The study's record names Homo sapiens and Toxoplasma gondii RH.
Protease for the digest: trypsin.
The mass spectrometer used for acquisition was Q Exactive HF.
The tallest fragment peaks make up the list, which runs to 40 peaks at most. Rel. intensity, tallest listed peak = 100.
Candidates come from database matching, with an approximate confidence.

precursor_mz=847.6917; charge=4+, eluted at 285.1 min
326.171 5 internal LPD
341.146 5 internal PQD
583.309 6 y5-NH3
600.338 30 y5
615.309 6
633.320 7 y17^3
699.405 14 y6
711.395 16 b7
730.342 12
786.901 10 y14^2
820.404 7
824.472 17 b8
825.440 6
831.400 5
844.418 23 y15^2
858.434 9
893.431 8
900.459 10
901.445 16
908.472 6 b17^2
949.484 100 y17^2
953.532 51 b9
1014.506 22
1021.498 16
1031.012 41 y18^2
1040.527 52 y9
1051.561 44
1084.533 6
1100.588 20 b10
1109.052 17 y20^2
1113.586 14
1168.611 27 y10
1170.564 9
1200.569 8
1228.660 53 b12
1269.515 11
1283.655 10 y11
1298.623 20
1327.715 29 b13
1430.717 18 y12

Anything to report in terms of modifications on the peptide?
None to report.

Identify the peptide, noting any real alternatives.
KLPDGSLIEFAGVYPLDAAFDKPEDVPQDIK (0.99)

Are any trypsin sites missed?
1, on the C-terminal side of K1.

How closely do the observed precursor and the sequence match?
We calculate m/z 847.6894, so the error is +2.7 ppm.